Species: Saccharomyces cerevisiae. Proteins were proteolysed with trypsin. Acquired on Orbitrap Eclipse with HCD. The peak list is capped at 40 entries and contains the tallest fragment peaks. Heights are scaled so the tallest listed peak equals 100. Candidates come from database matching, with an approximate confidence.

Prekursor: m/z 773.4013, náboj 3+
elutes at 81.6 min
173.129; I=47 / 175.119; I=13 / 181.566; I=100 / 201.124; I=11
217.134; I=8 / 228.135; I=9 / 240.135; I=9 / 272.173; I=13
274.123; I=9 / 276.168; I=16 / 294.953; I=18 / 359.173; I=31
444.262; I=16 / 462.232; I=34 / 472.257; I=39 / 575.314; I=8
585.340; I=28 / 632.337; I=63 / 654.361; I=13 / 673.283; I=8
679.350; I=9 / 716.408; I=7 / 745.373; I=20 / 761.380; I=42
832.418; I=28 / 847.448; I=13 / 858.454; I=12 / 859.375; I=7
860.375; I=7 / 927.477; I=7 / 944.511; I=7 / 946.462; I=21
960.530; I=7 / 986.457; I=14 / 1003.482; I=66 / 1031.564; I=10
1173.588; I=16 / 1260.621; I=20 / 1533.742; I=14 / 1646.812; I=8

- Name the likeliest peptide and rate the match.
  TVPFNIIC(+57.02)LSK(+42.01)GNAEGLGETR
Confidence in the match: confident
Not ruled out: none

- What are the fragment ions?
  y1: 175.119
y2: 276.168
y4: 462.232
y5: 575.314
y6: 632.337
y7: 761.380
y8: 832.418
y9: 946.462
y10: 1003.482
y11: 1173.588
y12: 1260.621
y14: 1533.742
y15: 1646.812
b2: 201.124
y10-17: 986.457
b6-18: 654.361
b8-18: 927.477
a2: 173.129
NI internal: 228.135
IC(+57.02) internal: 274.123
PFN internal: 359.173
PFNI internal: 472.257
PFNII internal: 585.340
PFNIIC(+57.02) internal: 745.373

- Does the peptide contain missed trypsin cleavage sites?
  Missed sites: 0.

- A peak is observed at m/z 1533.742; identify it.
  The peak at m/z 1533.742 is y14: the last 14 residues (CLSKGNAEGLGETR), charge 1+.

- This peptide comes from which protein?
  N-acetylglucosaminyl-phosphatidylinositol de-N-acetylase (GPI12, P23797), residues 85 to 105.